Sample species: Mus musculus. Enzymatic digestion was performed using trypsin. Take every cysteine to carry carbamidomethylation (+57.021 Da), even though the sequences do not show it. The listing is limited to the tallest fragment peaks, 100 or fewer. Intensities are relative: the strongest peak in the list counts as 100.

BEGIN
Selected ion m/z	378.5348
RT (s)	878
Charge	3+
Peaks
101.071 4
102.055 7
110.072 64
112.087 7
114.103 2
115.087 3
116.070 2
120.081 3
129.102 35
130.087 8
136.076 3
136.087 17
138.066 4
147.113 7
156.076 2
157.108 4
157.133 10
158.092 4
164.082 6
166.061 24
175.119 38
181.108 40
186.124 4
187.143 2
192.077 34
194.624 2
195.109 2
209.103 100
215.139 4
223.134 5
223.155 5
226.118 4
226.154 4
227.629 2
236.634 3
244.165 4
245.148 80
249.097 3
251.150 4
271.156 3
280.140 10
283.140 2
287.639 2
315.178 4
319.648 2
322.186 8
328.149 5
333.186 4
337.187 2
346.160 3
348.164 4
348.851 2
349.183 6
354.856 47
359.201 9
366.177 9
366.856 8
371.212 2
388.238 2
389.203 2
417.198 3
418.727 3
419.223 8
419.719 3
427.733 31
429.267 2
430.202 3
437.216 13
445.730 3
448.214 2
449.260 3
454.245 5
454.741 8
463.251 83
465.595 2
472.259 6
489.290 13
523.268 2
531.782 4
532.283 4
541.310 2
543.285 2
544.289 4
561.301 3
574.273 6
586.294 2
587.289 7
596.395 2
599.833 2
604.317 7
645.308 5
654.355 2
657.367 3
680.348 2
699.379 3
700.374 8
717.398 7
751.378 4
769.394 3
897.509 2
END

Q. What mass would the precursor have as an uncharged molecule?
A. 1132.583 Da = 3 × (m/z − 1.00728).

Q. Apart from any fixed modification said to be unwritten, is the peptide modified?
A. None.

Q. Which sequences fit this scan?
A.
* AHAHLDTGRR | 99%

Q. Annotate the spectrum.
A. 110.072 -> imm. H, 112.087 -> imm. R-NH3, 157.108 -> y1-H2O, 158.092 -> y1-NH3, 175.119 -> y1, 181.108 -> a2, 194.624 -> y3(2+), 209.103 -> b2, 223.155 -> int(HL-CO), 236.634 -> y4-NH3(2+), 245.148 -> y4(2+), 251.150 -> int(HL), 280.140 -> b3, 315.178 -> int(TGR), 322.186 -> int(AHL), 346.160 -> int(HAH), 354.856 -> y9(3+), 359.201 -> y6(2+), 366.177 -> int(HLD), 371.212 -> y3-NH3, 388.238 -> y3, 389.203 -> a4, 417.198 -> b4, 418.727 -> y7-H2O(2+), 419.223 -> y7-NH3(2+), 427.733 -> y7(2+), 430.202 -> int(DTGR), 437.216 -> int(AHLD), 454.245 -> y8-H2O(2+), 454.741 -> y8-NH3(2+), 463.251 -> y8(2+), 472.259 -> y4-NH3, 489.290 -> y4, 523.268 -> y9-NH3(2+), 531.782 -> y9(2+), 532.283 -> y9(2+) iso1, 587.289 -> y5-NH3, 604.317 -> y5, 645.308 -> b6, 700.374 -> y6-NH3, 717.398 -> y6